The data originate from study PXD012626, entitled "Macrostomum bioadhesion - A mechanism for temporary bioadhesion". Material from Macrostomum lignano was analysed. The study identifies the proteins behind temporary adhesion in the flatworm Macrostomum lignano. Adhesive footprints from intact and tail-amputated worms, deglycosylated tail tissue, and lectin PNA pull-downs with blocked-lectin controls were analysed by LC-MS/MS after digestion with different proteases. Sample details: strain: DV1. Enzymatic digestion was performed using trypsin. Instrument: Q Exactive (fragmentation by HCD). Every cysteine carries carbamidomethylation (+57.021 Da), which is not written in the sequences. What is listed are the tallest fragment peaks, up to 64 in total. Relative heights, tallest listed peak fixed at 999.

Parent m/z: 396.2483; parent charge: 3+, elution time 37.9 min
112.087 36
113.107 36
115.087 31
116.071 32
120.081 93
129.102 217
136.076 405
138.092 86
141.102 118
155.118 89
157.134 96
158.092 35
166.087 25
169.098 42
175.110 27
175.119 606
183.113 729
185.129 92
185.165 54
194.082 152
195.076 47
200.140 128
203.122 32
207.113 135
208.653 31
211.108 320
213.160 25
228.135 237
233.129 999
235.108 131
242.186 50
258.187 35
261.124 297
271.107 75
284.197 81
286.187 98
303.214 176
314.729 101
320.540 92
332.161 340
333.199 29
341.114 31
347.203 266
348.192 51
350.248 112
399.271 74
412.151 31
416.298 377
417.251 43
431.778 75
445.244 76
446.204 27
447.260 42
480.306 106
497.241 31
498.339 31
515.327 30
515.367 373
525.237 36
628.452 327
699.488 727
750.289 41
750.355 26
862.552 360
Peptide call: LNPYALVLKR 99%
Precursor mass error: -0.3 ppm
Intensity explained: 75%
Backbone bonds with an ion: 8 of 9
Precursor neutral mass: 1185.723 Da
Peak identities:
| m/z | ion |
|---|---|
| 112.087 | imm. R-NH3 |
| 136.076 | imm. Y |
| 157.134 | internal-AL-CO |
| 158.092 | y1-NH3 |
| 175.119 | y1 |
| 185.129 | internal-AL |
| 185.165 | internal-LV-CO |
| 200.140 | a2 |
| 207.113 | internal-YA-CO |
| 208.653 | y3++ |
| 211.108 | b2-NH3 |
| 213.160 | internal-LV |
| 228.135 | b2 |
| 233.129 | internal-PY-CO |
| 235.108 | internal-YA |
| 242.186 | internal-LK |
| 258.187 | y4++ |
| 261.124 | internal-PY |
| 284.197 | internal-ALV |
| 286.187 | y2-NH3 |
| 303.214 | y2 |
| 314.729 | y5++ |
| 320.540 | y8+++ |
| 332.161 | internal-PYA |
| 348.192 | internal-YAL |
| 350.248 | y6++ |
| 399.271 | y3-NH3 |
| 416.298 | y3 |
| 431.778 | y7++ |
| 445.244 | internal-PYAL |
| 446.204 | internal-NPYA |
| 447.260 | internal-YALV |
| 480.306 | y8++ |
| 498.339 | y4-NH3 |
| 515.367 | y4 |
| 628.452 | y5 |
| 699.488 | y6 |
| 862.552 | y7 |